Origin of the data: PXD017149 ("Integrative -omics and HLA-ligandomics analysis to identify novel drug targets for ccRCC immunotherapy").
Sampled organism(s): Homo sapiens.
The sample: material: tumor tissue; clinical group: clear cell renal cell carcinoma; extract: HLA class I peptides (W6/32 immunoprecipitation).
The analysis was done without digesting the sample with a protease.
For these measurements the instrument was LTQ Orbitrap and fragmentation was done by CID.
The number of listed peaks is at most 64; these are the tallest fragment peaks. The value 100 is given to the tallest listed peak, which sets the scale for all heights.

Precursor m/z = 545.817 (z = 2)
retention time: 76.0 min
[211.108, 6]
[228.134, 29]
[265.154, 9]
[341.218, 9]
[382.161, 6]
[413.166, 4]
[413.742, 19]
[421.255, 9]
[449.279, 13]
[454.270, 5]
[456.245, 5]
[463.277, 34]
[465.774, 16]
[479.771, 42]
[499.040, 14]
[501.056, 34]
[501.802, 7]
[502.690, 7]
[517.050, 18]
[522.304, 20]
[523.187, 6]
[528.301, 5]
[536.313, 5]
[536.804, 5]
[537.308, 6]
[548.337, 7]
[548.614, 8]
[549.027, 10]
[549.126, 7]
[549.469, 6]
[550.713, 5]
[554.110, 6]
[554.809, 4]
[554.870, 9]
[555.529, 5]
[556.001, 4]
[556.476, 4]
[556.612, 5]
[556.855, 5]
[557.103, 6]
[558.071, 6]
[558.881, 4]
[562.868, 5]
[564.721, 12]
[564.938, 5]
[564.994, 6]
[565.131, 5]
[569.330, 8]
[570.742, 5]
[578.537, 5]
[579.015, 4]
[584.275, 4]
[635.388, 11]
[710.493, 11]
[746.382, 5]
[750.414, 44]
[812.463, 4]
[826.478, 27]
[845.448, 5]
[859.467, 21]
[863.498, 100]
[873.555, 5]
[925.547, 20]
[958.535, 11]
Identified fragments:
- 863.498: y7
- 750.414: y6
- 463.277: b8++
- 228.134: b2
- 826.478: b7
- 925.547: b8
- 522.304: y4
- 413.742: b7++
- 635.388: y5
- 421.255: y3
- 341.218: b3
- 265.154: y2
- 569.330: b5
- 211.108: b2-NH3
- 537.308: p-NH3++
- 456.245: b4
- 454.270: b8-H2O++
Leading candidate: VQIDITRVF (almost certain)
Chemical formula: C50H83N13O14; Matched intensity: 47%; From protein: Nck-associated protein 1 (NCKAP1, Q9Y2A7); Position in protein: 757-765; Observed mass: 1089.619 Da; Residues the ladder does not order: V1-Q2